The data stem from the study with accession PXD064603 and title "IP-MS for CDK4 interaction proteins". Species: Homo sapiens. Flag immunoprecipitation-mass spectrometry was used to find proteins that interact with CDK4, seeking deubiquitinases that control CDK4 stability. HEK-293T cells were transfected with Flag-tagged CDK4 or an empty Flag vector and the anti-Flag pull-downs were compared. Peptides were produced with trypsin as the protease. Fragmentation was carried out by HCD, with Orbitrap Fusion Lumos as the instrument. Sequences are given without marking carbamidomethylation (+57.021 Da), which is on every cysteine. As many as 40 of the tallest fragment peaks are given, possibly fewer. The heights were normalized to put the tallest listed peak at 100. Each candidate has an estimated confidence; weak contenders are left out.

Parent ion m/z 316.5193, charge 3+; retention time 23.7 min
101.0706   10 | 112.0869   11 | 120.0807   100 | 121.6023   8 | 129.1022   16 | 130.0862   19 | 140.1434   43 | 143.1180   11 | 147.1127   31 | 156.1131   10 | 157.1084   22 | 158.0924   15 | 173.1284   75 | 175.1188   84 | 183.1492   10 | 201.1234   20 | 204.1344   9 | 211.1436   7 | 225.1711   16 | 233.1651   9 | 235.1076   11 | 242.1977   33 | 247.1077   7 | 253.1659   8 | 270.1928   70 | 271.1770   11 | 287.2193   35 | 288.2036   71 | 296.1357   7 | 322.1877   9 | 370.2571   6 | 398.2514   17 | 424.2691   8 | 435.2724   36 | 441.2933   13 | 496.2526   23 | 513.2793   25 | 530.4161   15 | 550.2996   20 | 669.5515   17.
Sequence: RLQDFLR
Est. probability: 98%
PTMs: none
Elemental formula: C42H70N14O11
Calculated mass: 946.5348 Da
Precursor error: +1.3 ppm
Share of listed intensity explained: 58%
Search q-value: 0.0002
Order not shown by the fragments: R1-L2
Fragment ions: 101.07 Q immonium | 112.09 R-NH3 immonium | 120.08 F immonium | 157.11 y1-H2O | 158.09 y1-NH3 | 175.12 y1 | 242.20 a2 | 253.17 b2-NH3 | 270.19 b2 | 271.18 y2-NH3 | 288.20 y2 | 370.26 a3 | 398.25 b3 | 435.27 y3 | 496.25 b4-NH3 | 513.28 b4 | 550.30 y4